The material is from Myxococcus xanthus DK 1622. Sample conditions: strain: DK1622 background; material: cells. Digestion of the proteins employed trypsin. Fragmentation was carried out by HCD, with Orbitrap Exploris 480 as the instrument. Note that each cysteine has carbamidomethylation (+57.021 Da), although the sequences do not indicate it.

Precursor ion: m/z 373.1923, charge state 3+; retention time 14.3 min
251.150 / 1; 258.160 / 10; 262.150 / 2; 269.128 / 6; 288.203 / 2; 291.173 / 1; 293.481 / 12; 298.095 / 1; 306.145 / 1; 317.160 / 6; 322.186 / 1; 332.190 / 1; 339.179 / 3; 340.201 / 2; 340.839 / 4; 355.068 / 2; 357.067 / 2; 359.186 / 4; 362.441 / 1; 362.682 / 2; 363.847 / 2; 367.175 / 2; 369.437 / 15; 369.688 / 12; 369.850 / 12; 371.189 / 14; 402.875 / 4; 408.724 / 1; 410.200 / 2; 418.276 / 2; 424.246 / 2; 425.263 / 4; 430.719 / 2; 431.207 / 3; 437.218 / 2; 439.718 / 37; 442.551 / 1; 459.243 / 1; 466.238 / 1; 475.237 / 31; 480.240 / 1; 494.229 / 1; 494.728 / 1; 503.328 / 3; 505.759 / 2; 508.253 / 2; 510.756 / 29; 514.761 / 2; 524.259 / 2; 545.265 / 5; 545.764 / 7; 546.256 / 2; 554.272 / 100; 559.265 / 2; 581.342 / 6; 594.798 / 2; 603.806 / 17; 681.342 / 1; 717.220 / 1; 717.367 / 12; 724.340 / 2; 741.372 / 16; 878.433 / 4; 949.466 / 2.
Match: AETVYEHLR
Reliability: fairly confident
PTMs: none | Precursor error: -1.2 ppm | Intensity explained: 6% | Source protein: FHA domain protein (MXAN_3988, Q1D5A5) | Taxon: Myxococcus xanthus | Precursor neutral mass: 1116.555 Da | Residues whose order the peaks leave open: A1-E2, Y5-E6, L8-R9
Peak labels: y2 288.203, y5^2 359.186, y6^2 408.724, y3 425.263, y7^2 459.243, y8-18^2 514.761, b5-18 546.256, y5 717.367